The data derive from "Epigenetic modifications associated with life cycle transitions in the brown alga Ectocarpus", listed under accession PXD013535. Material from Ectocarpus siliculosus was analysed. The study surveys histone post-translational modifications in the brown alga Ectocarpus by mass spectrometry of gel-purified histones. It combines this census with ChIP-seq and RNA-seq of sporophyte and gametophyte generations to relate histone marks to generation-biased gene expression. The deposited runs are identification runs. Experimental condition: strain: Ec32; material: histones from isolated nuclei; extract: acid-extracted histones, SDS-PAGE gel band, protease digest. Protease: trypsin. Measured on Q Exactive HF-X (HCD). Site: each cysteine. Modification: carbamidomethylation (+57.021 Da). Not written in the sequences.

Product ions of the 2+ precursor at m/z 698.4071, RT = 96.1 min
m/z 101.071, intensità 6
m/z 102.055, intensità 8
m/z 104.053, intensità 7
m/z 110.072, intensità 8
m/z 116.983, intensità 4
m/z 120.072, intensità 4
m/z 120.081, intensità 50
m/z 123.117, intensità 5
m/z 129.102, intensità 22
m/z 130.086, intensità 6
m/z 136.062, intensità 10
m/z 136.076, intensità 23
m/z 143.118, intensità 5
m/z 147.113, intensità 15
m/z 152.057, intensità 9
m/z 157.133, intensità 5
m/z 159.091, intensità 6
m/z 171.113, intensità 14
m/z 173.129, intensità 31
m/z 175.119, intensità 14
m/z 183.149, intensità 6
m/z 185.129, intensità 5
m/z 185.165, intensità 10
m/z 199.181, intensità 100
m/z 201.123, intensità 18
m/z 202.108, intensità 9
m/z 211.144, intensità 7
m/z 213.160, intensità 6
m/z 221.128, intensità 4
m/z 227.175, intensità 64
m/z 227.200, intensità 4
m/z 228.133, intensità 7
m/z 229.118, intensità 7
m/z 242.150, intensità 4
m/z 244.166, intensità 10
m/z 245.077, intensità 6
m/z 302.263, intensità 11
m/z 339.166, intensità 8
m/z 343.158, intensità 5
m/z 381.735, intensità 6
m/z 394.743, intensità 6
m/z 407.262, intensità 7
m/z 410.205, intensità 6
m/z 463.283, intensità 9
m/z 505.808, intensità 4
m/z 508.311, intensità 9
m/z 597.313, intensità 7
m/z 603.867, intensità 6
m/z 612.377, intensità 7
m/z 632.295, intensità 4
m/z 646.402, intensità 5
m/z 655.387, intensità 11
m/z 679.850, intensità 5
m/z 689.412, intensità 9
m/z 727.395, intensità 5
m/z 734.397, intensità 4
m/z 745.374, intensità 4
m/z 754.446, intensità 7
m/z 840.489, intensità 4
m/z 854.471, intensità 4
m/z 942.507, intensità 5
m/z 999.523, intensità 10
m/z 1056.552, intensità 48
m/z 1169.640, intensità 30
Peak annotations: y1 147.11 | y3 407.26 | y4 508.31 | y5 655.39 | y6 754.45 | y8 942.51 | y9 999.52 | y10 1056.55 | y11 1169.64 | b2 227.18 | y1-H2O 129.10 | y1-NH3 130.09 | a2 199.18 | precursor-H2O^2+ 689.41 | int. IG-CO 143.12 | int. IG 171.11 | int. IGG 228.13 | M immonium 104.05 | F immonium 120.08
ID: LIIGGGMVFTFLK
Est. probability: 0.99
Calculated mass: 1394.7996 Da
Error: +0.0 ppm
Backbone bonds with an ion: 9 of 12
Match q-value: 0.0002
Organism: Ectocarpus siliculosus
Observed mass: 1394.800 Da